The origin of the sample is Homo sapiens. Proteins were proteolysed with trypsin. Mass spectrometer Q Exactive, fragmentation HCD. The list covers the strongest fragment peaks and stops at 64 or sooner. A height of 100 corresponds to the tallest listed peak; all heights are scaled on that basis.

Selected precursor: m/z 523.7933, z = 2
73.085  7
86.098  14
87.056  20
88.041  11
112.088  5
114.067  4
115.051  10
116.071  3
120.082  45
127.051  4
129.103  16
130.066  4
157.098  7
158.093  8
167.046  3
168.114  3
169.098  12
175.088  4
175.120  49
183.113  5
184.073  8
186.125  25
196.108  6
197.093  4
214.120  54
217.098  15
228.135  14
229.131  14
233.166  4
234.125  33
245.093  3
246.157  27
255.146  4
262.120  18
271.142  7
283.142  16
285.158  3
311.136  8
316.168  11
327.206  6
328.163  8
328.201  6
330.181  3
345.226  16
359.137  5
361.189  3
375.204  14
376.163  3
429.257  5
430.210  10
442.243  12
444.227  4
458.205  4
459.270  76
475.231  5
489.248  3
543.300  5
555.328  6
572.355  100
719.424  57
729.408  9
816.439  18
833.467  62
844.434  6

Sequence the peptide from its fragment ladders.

The 2+ precursor ion, m/z 523.7933, has neutral mass 1045.572 Da.

y ions read from the C-terminal end; the starting point is water plus a proton (19.018):
y1 175.120: +156.102 = R
y2 246.157: +71.037 = A
y3 345.226: +99.069 = V
y4 459.270: +114.044 = N
y5 572.355: +113.085 = L/I
y6 719.424: +147.069 = F
y7 833.467: +114.043 = N
From the last y ion to the whole peptide (MH+): 213.11 = possibly G + R, or N + V

b ions, from the N-terminus, starting at a proton (1.007):
b ion 115.051: +114.044 = a gap consistent with N, or G + G
b ion 214.120: +99.069 = V
b ion 328.163: +114.043 = N
b ion 475.231: +147.068 = F

These singly charged ions give only part of the sequence: <114.044>VNFLNVAR. L = Leu or Ile.

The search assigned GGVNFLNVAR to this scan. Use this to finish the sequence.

GG accounts for the 114.044 gap (calc. 114.043).
Calculated mass 1045.567 Da; observed 1045.572 Da.

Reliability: 0.99
Labelled peaks:
m/z 86.098: immonium L/I
m/z 87.056: a2
m/z 112.088: immonium R-NH3
m/z 115.051: b2
m/z 120.082: immonium F
m/z 129.103: internal GV-CO
m/z 157.098: internal GV
m/z 158.093: y1-NH3
m/z 175.120: y1
m/z 186.125: a3
m/z 196.108: b3-H2O
m/z 214.120: b3
m/z 228.135: internal LN
m/z 229.131: y2-NH3
m/z 234.125: internal NF-CO
m/z 246.157: y2
m/z 262.120: internal NF
m/z 271.142: internal GVN
m/z 285.158: internal NVA
m/z 311.136: b4-NH3
m/z 327.206: internal LNV
m/z 328.163: b4
m/z 328.201: y3-NH3
m/z 345.226: y3
m/z 361.189: internal VNF
m/z 375.204: internal NFL
m/z 442.243: y4-NH3
m/z 458.205: b5-NH3
m/z 459.270: y4
m/z 475.231: b5
m/z 489.248: internal NFLN
m/z 555.328: y5-NH3
m/z 572.355: y5
m/z 719.424: y6
m/z 816.439: y7-NH3
m/z 833.467: y7